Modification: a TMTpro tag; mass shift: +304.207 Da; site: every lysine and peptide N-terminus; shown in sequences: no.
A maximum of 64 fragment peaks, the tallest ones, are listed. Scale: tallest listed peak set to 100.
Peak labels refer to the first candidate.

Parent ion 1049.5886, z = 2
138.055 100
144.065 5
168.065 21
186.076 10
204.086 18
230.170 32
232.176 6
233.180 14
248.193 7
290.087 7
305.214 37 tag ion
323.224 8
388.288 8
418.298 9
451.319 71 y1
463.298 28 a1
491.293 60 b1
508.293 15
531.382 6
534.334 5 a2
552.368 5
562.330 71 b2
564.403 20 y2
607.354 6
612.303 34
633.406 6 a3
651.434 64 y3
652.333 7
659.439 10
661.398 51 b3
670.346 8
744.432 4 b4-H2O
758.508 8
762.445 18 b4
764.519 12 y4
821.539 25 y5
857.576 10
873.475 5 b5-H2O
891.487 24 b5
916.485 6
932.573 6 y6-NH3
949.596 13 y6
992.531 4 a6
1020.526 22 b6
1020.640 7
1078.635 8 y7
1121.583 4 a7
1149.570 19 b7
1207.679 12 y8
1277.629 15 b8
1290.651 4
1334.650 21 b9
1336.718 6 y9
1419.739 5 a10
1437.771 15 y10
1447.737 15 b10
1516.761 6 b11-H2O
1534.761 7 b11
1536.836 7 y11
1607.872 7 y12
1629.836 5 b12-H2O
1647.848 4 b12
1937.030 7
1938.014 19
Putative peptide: WAVTEEEQGISLK
How sure: 0.99
Molecular formula: C82[13C]14H154N18[15N]4O29 | Precursor error: +1.1 ppm | Matched intensity: 64% | Bonds covered: 12 of 12 | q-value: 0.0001 | From protein: Fibroblast growth factor-binding protein 1 (Fgfbp1, O70514) | Order taken from the database: none

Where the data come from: Species: Mus musculus. Recorded for this sample: strain: C57BL/6J; genotype: wild type; mixed in run: ages 6, 15, 24 and 30 months. Proteins were cut into peptides with trypsin. The experiment used Orbitrap Fusion Lumos as its mass spectrometer.